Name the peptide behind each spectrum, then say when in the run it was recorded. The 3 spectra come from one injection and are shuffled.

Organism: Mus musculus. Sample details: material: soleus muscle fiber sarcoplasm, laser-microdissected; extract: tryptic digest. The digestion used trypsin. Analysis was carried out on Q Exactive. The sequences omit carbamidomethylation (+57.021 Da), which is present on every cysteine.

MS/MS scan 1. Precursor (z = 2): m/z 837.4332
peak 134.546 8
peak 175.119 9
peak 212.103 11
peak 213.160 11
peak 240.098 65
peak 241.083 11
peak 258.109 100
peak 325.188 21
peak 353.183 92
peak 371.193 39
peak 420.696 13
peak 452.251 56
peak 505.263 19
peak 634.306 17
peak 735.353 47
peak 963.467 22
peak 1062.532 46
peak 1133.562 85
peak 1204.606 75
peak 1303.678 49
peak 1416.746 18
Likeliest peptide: EQIVAAVEVTEQETK, 0.99
Peak identities: 258.109 is b2, 353.183 is b3-18, 1133.562 is y10, 1204.606 is y11, 240.098 is b2-18, 452.251 is b4-18, 1303.678 is y12, 735.353 is y6, 1062.532 is y9, 371.193 is b3, 963.467 is y8, 505.263 is y4, 1416.746 is y13, 634.306 is y5, 241.083 is b2-17, 213.160 is IV internal
tR = 56.5 min

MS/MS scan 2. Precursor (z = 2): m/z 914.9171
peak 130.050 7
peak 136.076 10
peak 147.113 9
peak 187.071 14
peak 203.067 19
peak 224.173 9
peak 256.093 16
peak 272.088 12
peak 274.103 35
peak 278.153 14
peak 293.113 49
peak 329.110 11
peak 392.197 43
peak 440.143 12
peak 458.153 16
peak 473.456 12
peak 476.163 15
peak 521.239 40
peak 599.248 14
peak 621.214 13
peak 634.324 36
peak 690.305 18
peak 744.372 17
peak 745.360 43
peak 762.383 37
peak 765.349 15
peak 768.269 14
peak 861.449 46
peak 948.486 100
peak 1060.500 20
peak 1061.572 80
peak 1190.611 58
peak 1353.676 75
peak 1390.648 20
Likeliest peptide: SDSGEYELSVQIENMK, 0.99
Peak identities: 948.486 is y8, 1061.572 is y9, 1353.676 is y11, 1190.611 is y10, 293.113 is EY internal, 861.449 is y7, 745.360 is y6-17, 392.197 is y3, 521.239 is y4, 762.383 is y6, 634.324 is y5, 274.103 is SGE internal, 203.067 is b2, 744.372 is y6-18, 256.093 is SGE-18 internal, 458.153 is b5-18, 476.163 is b5, 278.153 is y2, 187.071 is GE internal, 768.269 is b7, 621.214 is b6-18, 272.088 is b3-18, 329.110 is b4-18, 136.076 is imm. Y, 147.113 is y1
tR = 67.4 min

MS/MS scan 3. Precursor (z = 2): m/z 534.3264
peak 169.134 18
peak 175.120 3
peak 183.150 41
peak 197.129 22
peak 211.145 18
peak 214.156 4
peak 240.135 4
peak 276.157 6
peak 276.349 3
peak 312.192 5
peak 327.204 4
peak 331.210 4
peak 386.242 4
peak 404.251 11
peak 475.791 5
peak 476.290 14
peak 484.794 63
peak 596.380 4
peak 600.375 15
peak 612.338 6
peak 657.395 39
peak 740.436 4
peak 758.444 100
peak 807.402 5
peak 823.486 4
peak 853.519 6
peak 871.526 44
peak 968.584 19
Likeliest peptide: VPLTGPVKEK, 0.99
Peak identities: 758.444 is y7, 484.794 is y9(2+), 871.526 is y8, 183.150 is PL-28 internal, 657.395 is y6, 197.129 is b2, 968.584 is y9, 211.145 is PL internal, 169.134 is a2, 600.375 is y5, 404.251 is y3, 276.157 is y2, 853.519 is y8-18, 312.192 is PLT internal, 475.791 is y9-18(2+), 740.436 is y7-18, 386.242 is y3-18
tR = 26.4 min